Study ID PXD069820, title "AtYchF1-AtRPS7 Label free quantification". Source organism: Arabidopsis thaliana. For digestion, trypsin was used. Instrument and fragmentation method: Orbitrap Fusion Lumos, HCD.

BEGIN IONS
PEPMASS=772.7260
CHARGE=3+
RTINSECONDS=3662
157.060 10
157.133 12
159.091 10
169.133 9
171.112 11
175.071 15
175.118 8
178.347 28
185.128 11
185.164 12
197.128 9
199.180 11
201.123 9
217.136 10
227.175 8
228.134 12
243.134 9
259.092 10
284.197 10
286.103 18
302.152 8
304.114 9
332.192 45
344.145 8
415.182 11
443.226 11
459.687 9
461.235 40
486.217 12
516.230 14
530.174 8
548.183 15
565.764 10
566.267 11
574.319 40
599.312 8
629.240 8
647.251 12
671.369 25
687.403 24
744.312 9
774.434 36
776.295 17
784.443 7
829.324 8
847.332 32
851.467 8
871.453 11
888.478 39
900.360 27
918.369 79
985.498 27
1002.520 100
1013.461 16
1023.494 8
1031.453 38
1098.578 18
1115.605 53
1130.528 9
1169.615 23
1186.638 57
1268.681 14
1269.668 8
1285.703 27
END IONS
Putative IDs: {"SSEEDVEAAIVALNNSLLEGQK": 0.99}
Error: +3.0 ppm | Cleavages seen: 17 of 21 | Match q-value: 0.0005 | Peptide ends: one end was not made by the enzyme | Stretches of unproven order: E4-D5, G20-K22
Annotated peaks: {"332.192": "y3", "461.235": "y4", "574.319": "y5", "687.403": "y6", "774.434": "y7", "888.478": "y8", "1002.520": "y9", "1115.605": "y10", "1186.638": "y11", "1285.703": "y12", "175.071": "b2", "304.114": "b3", "548.183": "b5", "647.251": "b6", "776.295": "b7", "847.332": "b8", "918.369": "b9", "1031.453": "b10", "1130.528": "b11", "443.226": "y4-H2O", "871.453": "y8-NH3", "985.498": "y9-NH3", "1098.578": "y10-NH3", "1169.615": "y11-NH3", "1268.681": "y12-NH3", "157.060": "b2-H2O", "286.103": "b3-H2O", "530.174": "b5-H2O", "629.240": "b6-H2O", "829.324": "b8-H2O", "900.360": "b9-H2O", "157.133": "AI-CO internal", "171.112": "VA internal", "185.128": "AI internal", "199.180": "LL-CO internal", "201.123": "SL internal", "227.175": "LL internal", "228.134": "LN internal", "243.134": "LE internal", "259.092": "EE internal", "284.197": "AIV internal", "344.145": "EDV internal", "415.182": "DVEA internal"}